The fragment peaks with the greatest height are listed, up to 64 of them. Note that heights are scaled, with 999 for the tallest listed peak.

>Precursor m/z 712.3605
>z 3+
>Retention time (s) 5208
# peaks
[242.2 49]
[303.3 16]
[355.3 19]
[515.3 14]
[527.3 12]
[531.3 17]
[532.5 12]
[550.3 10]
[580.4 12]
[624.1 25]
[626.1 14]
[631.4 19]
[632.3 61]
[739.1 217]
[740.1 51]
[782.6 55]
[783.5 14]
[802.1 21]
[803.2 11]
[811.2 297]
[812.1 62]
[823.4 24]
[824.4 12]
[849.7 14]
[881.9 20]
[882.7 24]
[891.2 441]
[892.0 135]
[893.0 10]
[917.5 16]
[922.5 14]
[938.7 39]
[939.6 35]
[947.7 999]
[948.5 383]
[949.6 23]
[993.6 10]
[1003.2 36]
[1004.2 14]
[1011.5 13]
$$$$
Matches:
1. IQLC(+57.02)GSPTGNANVYEIDRK (confident, 99%)
Precursor error: +5.6 ppm
Explained intensity: 67%
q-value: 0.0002
Source protein: Lipoprotein (B9G79_08950, A0A1Z3N883)
Species: Bdellovibrio bacteriovorus
Order not fixed by the main ion series: I1-Q2, P7-V13, Y14-K19
What each peak is:
  823.4 y6
  739.1 y13^2
  782.6 y14^2
  811.2 y15^2
  891.2 y16^2
  947.7 y17^2
  632.3 y17^3
  242.2 b2
  802.1 y15-18^2
  824.4 y6 M+1

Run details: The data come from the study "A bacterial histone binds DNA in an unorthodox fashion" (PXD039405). Sample conditions: organism: Bdellovibrio bacteriovorus; material: cells; extract: sucrose gradient top fraction (soluble cytosolic proteins); method: LTQ Orbitrap Velos, CID, 120 min stepped gradient. Proteins were proteolysed with trypsin. These are CID spectra. The fragment scans are low resolution (about ±0.5 m/z).